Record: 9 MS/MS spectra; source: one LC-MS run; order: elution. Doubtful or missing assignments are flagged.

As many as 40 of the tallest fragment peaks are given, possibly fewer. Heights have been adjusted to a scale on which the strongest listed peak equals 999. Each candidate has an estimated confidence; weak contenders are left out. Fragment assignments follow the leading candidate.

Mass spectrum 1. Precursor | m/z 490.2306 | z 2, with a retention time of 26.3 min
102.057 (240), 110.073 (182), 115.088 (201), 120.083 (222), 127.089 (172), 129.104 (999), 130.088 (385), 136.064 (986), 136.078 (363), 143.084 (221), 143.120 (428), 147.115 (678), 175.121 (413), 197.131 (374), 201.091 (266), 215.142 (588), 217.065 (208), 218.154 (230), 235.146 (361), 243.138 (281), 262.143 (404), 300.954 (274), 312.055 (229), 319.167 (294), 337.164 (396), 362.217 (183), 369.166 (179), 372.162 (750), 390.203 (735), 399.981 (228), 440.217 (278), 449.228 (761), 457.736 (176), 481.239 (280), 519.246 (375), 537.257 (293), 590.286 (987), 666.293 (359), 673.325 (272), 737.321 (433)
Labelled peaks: 147.115 -> y1 +K | 262.143 -> y2 +D | 319.167 -> y3 +G | 390.203 -> y4 +A | 519.246 -> y5 +E | 590.286 -> y6 +A | 737.321 -> y7 +M(ox) | 369.166 -> y7 2+ | 243.138 -> b2 +EL | 129.104 -> y1-H2O | 130.088 -> y1-NH3 | 673.325 -> y7-CH4SO | 337.164 -> y7-CH4SO 2+ | 372.162 -> b3-H2O | 102.057 -> a1 | 215.142 -> a2 | 201.091 -> internal AE
Rank 1: ELM(ox)AEAGDK - 0.99
Theoretical neutral mass: 978.4328 Da
Taxon: Leuconostoc gasicomitatum
Observed mass: 978.447 Da

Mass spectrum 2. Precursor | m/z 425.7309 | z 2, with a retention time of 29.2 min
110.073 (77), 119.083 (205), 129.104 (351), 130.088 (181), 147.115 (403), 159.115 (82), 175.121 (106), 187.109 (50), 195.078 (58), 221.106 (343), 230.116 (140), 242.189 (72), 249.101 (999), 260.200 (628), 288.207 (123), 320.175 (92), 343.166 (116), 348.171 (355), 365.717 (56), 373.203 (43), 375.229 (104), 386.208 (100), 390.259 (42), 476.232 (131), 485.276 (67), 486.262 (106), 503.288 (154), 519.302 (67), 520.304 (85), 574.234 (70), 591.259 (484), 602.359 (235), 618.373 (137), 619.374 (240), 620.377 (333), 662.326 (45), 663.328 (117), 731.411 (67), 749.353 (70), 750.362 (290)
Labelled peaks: 147.115 -> y1 +K | 260.200 -> y2 +L | 375.229 -> y3 +D | 503.288 -> y4 +Q | 602.359 -> y5 +V | 249.101 -> b2 +(pyro)-QH | 348.171 -> b3 +V | 476.232 -> b4 +Q | 591.259 -> b5 +D | 129.104 -> y1-H2O | 130.088 -> y1-NH3 | 242.189 -> y2-H2O | 485.276 -> y4-H2O | 486.262 -> y4-NH3 | 574.234 -> b5-NH3 | 221.106 -> a2 | 320.175 -> a3 | 343.166 -> internal VQD | 110.073 -> imm(H)
Rank 1: (pyro)-QHVQDLK - 0.99
Theoretical neutral mass: 849.4345 Da
Taxon: Leuconostoc gasicomitatum
Observed mass: 849.447 Da

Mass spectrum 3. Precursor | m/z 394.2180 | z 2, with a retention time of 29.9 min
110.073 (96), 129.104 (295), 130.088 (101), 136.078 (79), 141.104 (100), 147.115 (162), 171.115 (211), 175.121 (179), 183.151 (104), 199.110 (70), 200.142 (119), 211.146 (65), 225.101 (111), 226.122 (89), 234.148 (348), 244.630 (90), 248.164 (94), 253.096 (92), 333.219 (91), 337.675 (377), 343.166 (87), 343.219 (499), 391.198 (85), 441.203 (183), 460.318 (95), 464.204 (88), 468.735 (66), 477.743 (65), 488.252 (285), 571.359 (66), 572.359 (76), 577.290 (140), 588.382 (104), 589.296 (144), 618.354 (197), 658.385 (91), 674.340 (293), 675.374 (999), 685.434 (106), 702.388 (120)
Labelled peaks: 147.115 -> y1 +K | 234.148 -> y2 +S | 464.204 -> y4 +DD | 577.290 -> y5 +L | 674.340 -> y6 +P | 337.675 -> y6 2+ | 211.146 -> b2 +IP | 129.104 -> y1-H2O | 130.088 -> y1-NH3 | 183.151 -> a2 | 441.203 -> internal PLDD
Rank 1: IPLDDSK - 0.99
Theoretical neutral mass: 786.4123 Da
Observed mass: 786.421 Da

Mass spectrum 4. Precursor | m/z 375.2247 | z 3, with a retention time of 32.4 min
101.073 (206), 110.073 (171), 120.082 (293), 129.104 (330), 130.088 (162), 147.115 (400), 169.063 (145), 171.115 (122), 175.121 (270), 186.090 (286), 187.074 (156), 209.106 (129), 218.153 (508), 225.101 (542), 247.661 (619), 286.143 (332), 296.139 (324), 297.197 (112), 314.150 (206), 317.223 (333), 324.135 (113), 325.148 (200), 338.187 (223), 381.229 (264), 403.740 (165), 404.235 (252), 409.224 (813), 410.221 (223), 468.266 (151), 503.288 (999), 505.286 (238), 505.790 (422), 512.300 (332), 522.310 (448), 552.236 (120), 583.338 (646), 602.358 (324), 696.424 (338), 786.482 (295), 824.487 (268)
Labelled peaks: 147.115 -> y1 +K | 218.153 -> y2 +A | 317.223 -> y3 +V | 503.288 -> y5 +GE | 602.358 -> y6 +V | 786.482 -> y8 +AI | 505.790 -> y10 2+ +SH | 338.187 -> b3 +ISH | 409.224 -> b4 +A | 522.310 -> b5 +I | 129.104 -> y1-H2O | 130.088 -> y1-NH3 | 381.229 -> a4 | 169.063 -> internal GE-H2O | 187.074 -> internal GE | 209.106 -> internal HA | 225.101 -> internal SH | 286.143 -> internal VGE | 296.139 -> internal SHA | 110.073 -> imm(H)
Rank 1: ISHAIVGEVAK - 0.99
Theoretical neutral mass: 1122.6397 Da
Observed mass: 1122.652 Da
Probably mixed in: IGQQIASHIR (3+, m/z 374.89): 171.115 -> b2 | 175.121 -> y1 | 512.300 -> y4 | 583.338 -> y5 | 696.424 -> y6 | 824.487 -> y7

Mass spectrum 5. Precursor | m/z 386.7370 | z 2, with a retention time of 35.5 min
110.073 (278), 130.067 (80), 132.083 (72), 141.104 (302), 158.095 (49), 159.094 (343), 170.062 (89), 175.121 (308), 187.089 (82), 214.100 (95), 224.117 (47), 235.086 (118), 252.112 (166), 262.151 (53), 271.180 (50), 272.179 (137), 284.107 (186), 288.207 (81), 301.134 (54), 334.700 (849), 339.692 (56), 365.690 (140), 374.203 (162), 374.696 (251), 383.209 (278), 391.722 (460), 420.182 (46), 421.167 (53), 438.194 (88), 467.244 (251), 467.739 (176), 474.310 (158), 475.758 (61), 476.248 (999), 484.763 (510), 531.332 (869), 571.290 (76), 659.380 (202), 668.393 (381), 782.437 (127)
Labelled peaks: 659.380 -> y6
Rank 1: IGENVLK - 0.60
Observed mass: 771.459 Da

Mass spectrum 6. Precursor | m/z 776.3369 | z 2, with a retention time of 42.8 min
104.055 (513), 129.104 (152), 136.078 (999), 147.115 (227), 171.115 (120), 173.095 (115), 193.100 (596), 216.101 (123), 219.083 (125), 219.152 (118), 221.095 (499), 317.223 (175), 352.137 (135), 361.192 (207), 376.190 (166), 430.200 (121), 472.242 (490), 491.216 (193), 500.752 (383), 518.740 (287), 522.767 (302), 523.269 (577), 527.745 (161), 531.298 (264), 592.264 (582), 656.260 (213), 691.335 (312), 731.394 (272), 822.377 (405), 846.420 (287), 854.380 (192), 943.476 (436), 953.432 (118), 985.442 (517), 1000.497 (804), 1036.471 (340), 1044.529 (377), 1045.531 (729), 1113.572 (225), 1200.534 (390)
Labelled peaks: 147.115 -> y1 +K | 376.190 -> y3 +ND | 491.216 -> y4 +D | 592.264 -> y5 +T | 691.335 -> y6 +V | 822.377 -> y7 +M | 985.442 -> y8 +Y | 1200.534 -> y10 +SQ | 221.095 -> b2 +GY | 352.137 -> b3 +M | 129.104 -> y1-H2O | 193.100 -> a2 | 216.101 -> internal SQ | 219.083 -> internal MS | 430.200 -> internal VTDN | 104.055 -> imm(M) | 136.078 -> imm(Y)
Rank 1: GYMSQYMVTDNDK - 0.99
Theoretical neutral mass: 1550.6381 Da
Observed mass: 1550.659 Da

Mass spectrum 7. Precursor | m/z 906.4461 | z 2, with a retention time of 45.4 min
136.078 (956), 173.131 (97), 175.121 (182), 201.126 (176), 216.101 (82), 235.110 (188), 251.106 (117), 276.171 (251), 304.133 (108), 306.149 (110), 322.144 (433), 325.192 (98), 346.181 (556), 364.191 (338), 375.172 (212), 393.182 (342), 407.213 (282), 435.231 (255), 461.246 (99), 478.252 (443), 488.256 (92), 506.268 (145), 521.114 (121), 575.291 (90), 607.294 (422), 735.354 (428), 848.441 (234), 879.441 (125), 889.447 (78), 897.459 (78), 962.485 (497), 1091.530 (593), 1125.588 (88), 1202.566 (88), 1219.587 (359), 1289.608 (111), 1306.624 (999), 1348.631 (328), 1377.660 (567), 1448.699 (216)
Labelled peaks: 175.121 -> y1 +R | 276.171 -> y2 +T | 407.213 -> y3 +M | 478.252 -> y4 +A | 607.294 -> y5 +E | 735.354 -> y6 +Q | 848.441 -> y7 +L | 962.485 -> y8 +N | 1091.530 -> y9 +E | 1219.587 -> y10 +Q | 1306.624 -> y11 +S | 1377.660 -> y12 +A | 1448.699 -> y13 +A | 201.126 -> b2 +LS | 364.191 -> b3 +Y | 435.231 -> b4 +A | 506.268 -> b5 +A | 1202.566 -> y10-NH3 | 1289.608 -> y11-NH3 | 346.181 -> b3-H2O | 488.256 -> b5-H2O | 575.291 -> b6-H2O | 173.131 -> a2 | 216.101 -> internal SQ | 235.110 -> internal YA | 251.106 -> internal SY | 304.133 -> internal SYA-H2O | 306.149 -> internal YAA | 322.144 -> internal SYA | 393.182 -> internal SYAA | 136.078 -> imm(Y)
Rank 1: LSYAASQENLQEAMTR - 0.99
Theoretical neutral mass: 1810.8520 Da
Observed mass: 1810.878 Da

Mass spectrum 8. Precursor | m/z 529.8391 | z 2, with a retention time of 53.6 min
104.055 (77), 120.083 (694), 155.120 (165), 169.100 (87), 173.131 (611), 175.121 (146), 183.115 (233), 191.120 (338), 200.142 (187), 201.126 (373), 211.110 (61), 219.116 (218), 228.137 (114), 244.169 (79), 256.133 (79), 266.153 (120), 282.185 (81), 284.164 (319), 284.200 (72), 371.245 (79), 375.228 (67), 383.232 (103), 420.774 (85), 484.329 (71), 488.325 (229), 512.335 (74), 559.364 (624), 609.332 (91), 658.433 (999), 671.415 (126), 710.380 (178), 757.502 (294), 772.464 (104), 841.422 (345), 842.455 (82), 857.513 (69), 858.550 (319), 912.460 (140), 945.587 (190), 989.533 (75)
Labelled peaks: 175.121 -> y1 +R | 488.325 -> y4 +SIL | 559.364 -> y5 +A | 658.433 -> y6 +V | 757.502 -> y7 +V | 858.550 -> y8 +T | 945.587 -> y9 +S | 201.126 -> b2 +LS | 420.774 -> y8-H2O 2+ | 183.115 -> b2-H2O | 284.164 -> b3-H2O | 383.232 -> b4-H2O | 173.131 -> a2
Rank 1: LSTVVASILR - 0.99
Theoretical neutral mass: 1057.6495 Da
Observed mass: 1057.664 Da

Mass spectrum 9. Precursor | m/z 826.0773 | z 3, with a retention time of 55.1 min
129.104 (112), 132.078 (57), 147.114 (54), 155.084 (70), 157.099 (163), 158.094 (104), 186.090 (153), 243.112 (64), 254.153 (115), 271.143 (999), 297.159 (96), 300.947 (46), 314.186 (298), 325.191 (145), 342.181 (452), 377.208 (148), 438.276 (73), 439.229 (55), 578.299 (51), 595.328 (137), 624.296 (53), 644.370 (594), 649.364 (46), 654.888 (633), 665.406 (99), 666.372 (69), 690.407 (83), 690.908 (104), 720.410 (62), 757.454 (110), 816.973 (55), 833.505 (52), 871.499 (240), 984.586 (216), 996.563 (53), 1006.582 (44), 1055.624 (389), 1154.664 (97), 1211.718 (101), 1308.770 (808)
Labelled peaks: 147.114 -> y1 +K | 325.191 -> y5 2+ | 720.410 -> y6 +A | 833.505 -> y7 +L | 996.563 -> y8 +Y | 624.296 -> b6 | 129.104 -> y1-H2O
Rank 1: QVHGAMPETGENAGTYLANFLQK - 0.60
Observed mass: 2475.210 Da
Probably mixed in: GVNAPGVAINLPGITEK (2+, m/z 825.48): 157.099 -> b2 | 271.143 -> b3 | 342.181 -> b4 | 377.208 -> y3 | 595.328 -> b7 | 644.370 -> y6 | 757.454 -> y7 | 871.499 -> y8 | 984.586 -> y9 | 1006.582 -> b11 | 1055.624 -> y10 | 1211.718 -> y12 | 1308.770 -> y13

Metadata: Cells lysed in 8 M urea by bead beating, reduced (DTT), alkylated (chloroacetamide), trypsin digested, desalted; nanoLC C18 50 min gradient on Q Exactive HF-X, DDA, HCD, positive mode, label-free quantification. Proteins were proteolysed with trypsin. Acquisition details: instrument Q Exactive HF-X, fragmentation HCD.